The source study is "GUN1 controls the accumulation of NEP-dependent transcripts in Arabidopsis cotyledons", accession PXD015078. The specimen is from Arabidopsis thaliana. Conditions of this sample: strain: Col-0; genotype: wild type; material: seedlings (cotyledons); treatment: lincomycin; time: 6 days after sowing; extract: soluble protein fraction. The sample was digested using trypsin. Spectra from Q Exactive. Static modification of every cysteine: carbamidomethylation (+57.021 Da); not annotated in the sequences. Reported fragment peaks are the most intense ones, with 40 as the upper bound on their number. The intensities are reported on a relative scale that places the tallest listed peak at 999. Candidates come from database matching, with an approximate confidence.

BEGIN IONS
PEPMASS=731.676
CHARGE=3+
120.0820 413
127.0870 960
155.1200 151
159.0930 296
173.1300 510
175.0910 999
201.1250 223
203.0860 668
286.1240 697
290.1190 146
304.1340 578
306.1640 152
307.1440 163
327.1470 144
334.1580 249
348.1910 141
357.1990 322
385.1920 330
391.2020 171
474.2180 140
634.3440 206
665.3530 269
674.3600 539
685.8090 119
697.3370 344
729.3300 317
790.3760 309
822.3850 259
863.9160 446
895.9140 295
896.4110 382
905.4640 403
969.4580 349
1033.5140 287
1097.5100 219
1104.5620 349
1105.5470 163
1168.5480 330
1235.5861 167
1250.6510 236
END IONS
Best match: AMTVFWSAMAQSM[+15.9949]TSRPM[+15.9949]K
ID confidence: 99%
Mods: oxidation on M13 and oxidation on M18
Formula: C93H149N25O28S4
Matched intensity: 68%
Bond coverage: 11 of 18
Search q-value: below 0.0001
Measured neutral mass: 2192.006 Da
Order taken from the database: A1-M2, A8-M9, S12-T14, S15-R16, P17-K19
Assigned peaks: 391.2020 = y3 | 634.3440 = y5 | 969.4580 = y8 | 1097.5100 = y9 | 1168.5480 = y10 | 685.8090 = y12^2+ | 729.3300 = y13^2+ | 822.3850 = y14^2+ | 895.9140 = y15^2+ | 203.0860 = b2 | 304.1340 = b3 | 1033.5140 = y9-64 | 1235.5861 = y11-64 | 697.3370 = y13-64^2+ | 790.3760 = y14-64^2+ | 286.1240 = b3-18 | 385.1920 = b4-18 | 175.0910 = a2 | 173.1300 = int(TV-28) | 201.1250 = int(TV) | 290.1190 = int(SAM) | 306.1640 = int(FW-28) | 334.1580 = int(FW) | 348.1910 = int(TVF) | 120.0820 = immonium F | 159.0930 = immonium W | 896.4110 = y15^2+ M+1